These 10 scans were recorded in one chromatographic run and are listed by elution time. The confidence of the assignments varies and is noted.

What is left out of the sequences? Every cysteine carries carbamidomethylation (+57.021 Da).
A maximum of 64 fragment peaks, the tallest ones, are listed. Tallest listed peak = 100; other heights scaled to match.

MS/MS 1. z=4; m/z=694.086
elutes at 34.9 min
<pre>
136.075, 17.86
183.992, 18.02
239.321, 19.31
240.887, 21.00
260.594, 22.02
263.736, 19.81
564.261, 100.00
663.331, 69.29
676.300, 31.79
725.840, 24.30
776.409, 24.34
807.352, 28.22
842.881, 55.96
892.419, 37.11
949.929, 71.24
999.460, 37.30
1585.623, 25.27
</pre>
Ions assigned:
y6+: 564.261
y7+: 663.331
y8+: 776.409
b11++: 676.300
b12++: 725.840
b13++: 807.352
b14++: 842.881
b15++: 892.419
b16++: 949.929
b17++: 999.460
Imm-Y: 136.075
ID: DHEKAEFEVHEVYAVDVLVSSGEGK
Certainty: probable
Explained intensity: 80% | From protein: Proliferation-associated protein 2G4 (PA2G4, Q9UQ80)

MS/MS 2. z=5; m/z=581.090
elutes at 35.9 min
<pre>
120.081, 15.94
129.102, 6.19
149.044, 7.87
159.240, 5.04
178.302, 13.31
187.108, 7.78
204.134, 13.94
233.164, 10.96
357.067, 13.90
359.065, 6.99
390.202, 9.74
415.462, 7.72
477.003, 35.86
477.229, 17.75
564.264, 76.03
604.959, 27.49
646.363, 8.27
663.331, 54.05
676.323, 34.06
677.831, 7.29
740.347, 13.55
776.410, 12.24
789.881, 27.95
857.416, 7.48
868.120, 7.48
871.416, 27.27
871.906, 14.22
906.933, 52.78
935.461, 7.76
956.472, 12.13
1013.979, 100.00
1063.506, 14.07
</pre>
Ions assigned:
y2+: 204.134
y4+: 390.202
y5+: 477.229
y6+: 564.264
y7+: 663.331
y8+: 776.410
b12++: 740.347
b13++: 789.881
b14++: 871.416
b15++: 906.933
b15+++: 604.959
b16++: 956.472
b17++: 1013.979
b17+++: 676.323
b18++: 1063.506
y1-H2O+: 129.102
y2-NH3+: 187.108
Imm-F: 120.081
ID: KDHEKAEFEVHEVYAVDVLVSSGEGK
Certainty: probable
Explained intensity: 77% | From protein: Proliferation-associated protein 2G4 (PA2G4, Q9UQ80)

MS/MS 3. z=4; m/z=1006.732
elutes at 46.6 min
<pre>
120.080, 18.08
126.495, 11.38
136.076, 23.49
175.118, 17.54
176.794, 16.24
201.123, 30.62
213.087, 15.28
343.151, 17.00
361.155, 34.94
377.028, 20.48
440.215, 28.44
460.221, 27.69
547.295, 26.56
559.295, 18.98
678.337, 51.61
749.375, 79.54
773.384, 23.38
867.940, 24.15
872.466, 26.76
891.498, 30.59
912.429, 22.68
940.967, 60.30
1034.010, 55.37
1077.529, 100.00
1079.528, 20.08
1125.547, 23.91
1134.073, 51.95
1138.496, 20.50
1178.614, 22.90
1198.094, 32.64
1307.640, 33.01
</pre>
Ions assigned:
y1+: 175.118
y9+: 1079.528
y10+: 1178.614
y11+: 1307.640
y16++: 940.967
y17++: 1034.010
y18++: 1077.529
y19++: 1134.073
y20++: 1198.094
b2+: 201.123
b3+: 361.155
b4+: 460.221
b5+: 559.295
b7+: 773.384
b8+: 872.466
y19-NH3++: 1125.547
internal DP: 213.087
internal PDVQ: 440.215
Imm-F: 120.080
ID: VTCVVVDVSEDDPDVQISWFVNNVEVHTAQTQTHR
Certainty: probable
Explained intensity: 65%

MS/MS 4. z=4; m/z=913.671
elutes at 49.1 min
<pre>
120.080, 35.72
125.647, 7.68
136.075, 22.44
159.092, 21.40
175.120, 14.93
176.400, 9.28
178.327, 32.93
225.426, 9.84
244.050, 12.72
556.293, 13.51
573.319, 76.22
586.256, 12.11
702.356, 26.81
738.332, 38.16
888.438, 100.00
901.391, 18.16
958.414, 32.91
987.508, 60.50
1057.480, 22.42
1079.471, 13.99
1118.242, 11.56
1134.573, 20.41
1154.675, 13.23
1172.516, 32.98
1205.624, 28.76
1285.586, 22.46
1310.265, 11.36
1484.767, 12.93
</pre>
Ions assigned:
y1+: 175.120
y5+: 573.319
y6+: 702.356
y7+: 888.438
y8+: 987.508
y9+: 1134.573
y10+: 1205.624
b7+: 738.332
b8+: 901.391
b9+: 958.414
b10+: 1057.480
b11+: 1172.516
b12+: 1285.586
y5-NH3+: 556.293
Imm-F: 120.080
Imm-Y: 136.075
Imm-W: 159.092
ID: HAQGGTWYGVDINNEDIADNFEAFVWEPAMVR
Certainty: probable
Explained intensity: 80% | From protein: T-complex protein 1 subunit eta (CCT7, Q99832)

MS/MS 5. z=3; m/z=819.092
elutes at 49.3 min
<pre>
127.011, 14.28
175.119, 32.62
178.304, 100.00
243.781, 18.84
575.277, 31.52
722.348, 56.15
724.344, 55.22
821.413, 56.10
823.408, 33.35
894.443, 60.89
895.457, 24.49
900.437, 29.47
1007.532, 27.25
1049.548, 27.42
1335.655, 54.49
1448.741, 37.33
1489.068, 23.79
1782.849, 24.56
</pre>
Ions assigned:
y1+: 175.119
y5+: 575.277
y6+: 722.348
y7+: 821.413
y12+: 1335.655
y13+: 1448.741
b7+: 724.344
b8+: 823.408
b9+: 894.443
b10+: 1007.532
ID: GHMLADVVAIIGTQDIVFGEVDR
Certainty: probable
Explained intensity: 63% | From protein: NADH dehydrogenase [ubiquinone] iron-sulfur protein 2, mitochondrial (NDUFS2, O75306)

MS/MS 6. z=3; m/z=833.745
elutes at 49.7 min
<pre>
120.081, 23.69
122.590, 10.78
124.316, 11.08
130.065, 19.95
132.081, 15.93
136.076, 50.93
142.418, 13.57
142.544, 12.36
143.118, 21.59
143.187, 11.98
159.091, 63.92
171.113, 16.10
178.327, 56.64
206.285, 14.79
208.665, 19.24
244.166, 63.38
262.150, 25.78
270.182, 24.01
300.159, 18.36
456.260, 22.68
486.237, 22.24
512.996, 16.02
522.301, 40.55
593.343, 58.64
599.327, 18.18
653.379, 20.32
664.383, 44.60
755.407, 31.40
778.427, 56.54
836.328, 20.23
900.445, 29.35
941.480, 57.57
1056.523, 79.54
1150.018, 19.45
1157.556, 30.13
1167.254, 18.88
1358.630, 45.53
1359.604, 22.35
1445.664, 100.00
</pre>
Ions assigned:
y2+: 262.150
y4+: 522.301
y5+: 593.343
y6+: 664.383
y7+: 778.427
y8+: 941.480
y9+: 1056.523
y10+: 1157.556
y13+: 1358.630
y14+: 1445.664
b2+: 171.113
b3+: 300.159
b4+: 486.237
b5+: 599.327
b7+: 755.407
a2+: 143.118
internal LGV: 270.182
internal WLGV: 456.260
Imm-F: 120.081
Imm-Y: 136.076
Imm-W: 159.091
ID: GLEWLGVIWSGGSTDYNAAFISR
Certainty: confident
Explained intensity: 68%

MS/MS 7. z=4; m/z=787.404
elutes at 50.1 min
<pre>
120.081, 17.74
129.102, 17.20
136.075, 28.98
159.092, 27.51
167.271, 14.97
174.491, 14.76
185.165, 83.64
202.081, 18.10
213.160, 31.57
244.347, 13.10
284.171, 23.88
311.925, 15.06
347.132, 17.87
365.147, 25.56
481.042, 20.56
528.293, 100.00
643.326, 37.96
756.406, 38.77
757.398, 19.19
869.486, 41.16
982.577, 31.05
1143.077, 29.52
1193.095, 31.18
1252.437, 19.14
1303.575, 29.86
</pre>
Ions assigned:
y2+: 284.171
y4+: 528.293
y5+: 643.326
y6+: 756.406
y7+: 869.486
y8+: 982.577
y19++: 1143.077
b2+: 213.160
y1-H2O+: 129.102
a2+: 185.165
internal NS: 202.081
internal NSY: 365.147
Imm-F: 120.081
Imm-Y: 136.075
Imm-W: 159.092
ID: VLNSYWVGEDSTYKFFEVILIDPFHK
Certainty: probable
Explained intensity: 74% | From protein: Large ribosomal subunit protein eL15 (RPL15, P61313)

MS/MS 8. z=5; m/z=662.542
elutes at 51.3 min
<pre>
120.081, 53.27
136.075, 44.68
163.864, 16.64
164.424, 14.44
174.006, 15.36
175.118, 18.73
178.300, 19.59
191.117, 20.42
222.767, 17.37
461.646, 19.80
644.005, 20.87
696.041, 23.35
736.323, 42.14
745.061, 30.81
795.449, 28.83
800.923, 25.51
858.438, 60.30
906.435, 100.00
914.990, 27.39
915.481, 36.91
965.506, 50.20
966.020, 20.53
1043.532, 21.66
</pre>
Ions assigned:
y1+: 175.118
y7+: 795.449
y14++: 800.923
y15++: 858.438
y16++: 914.990
y17++: 965.506
y17+++: 644.005
y19++: 1043.532
y19+++: 696.041
y20+++: 745.061
b6+: 736.323
b8+: 906.435
Imm-F: 120.081
Imm-Y: 136.075
ID: YARTDEIGVAFGVTIDFDTVNKTPHTATLR
Certainty: probable
Explained intensity: 75% | From protein: Glycine--tRNA ligase (GARS1, P41250)

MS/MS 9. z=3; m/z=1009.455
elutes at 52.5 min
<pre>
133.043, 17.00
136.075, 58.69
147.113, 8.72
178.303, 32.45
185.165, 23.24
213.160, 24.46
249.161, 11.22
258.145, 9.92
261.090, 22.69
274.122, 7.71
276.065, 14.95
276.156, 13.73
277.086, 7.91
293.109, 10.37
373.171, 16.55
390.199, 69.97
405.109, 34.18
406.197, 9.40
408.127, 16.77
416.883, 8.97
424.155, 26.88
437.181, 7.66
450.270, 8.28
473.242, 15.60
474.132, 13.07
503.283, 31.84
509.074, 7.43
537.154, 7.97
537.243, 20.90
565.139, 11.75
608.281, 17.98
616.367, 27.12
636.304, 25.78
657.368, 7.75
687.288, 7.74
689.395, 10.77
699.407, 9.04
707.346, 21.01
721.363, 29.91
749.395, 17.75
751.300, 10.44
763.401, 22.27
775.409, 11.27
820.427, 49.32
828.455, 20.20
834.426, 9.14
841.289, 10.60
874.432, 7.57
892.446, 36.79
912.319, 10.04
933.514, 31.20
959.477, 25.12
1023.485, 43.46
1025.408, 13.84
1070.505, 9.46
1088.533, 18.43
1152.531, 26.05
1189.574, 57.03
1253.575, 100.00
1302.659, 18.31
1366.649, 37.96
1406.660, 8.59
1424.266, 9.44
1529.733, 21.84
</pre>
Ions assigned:
y1+: 147.113
y2+: 276.156
y3+: 390.199
y4+: 503.283
y5+: 616.367
y6+: 763.401
y7+: 892.446
y8+: 1023.485
y9+: 1152.531
y10+: 1253.575
y11+: 1366.649
y12+: 1529.733
b2+: 213.160
b4+: 473.242
b5+: 636.304
b6+: 749.395
b7+: 820.427
b8+: 933.514
y2-H2O+: 258.145
y3-NH3+: 373.171
y6-CH4SO+: 699.407
y7-H2O+: 874.432
y9-CH4SO+: 1088.533
y10-CH4SO+: 1189.574
y11-CH4SO+: 1302.659
a2+: 185.165
internal ME: 261.090
internal IC: 274.122
internal CD: 276.065
internal EM[Oxidation]: 277.086
internal CDE: 405.109
internal EYL: 406.197
internal MEM[Oxidation]: 408.127
internal MEY: 424.155
internal CDEC: 565.139
Imm-C(cam): 133.043
Imm-Y: 136.075
ID: LVMEYLAICDECYITEMEM[Oxidation]LLNEK
Certainty: confident
Explained intensity: 73% | From protein: Glycine--tRNA ligase (GARS1, P41250)

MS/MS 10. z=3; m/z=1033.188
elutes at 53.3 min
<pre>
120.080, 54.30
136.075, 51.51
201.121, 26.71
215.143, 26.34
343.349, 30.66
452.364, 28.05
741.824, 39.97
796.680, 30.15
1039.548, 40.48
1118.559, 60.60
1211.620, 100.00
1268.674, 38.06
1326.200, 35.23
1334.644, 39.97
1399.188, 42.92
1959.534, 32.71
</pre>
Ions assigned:
y18++: 1039.548
y20++: 1118.559
y22++: 1211.620
y25++: 1399.188
Imm-F: 120.080
ID: TAQFDISVASEIMAVLALTTSLEDMRER
Certainty: possible

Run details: Sample origin: Homo sapiens. Sample conditions: strain: HepG2; material: cells; genotype: ectopic expression of FLAG-tagged insulin receptor; extract: anti-FLAG immunoprecipitate of insulin receptor, on-bead trypsin digest. The protease used was trypsin. Mass spectrometer Orbitrap Fusion Lumos, fragmentation HCD.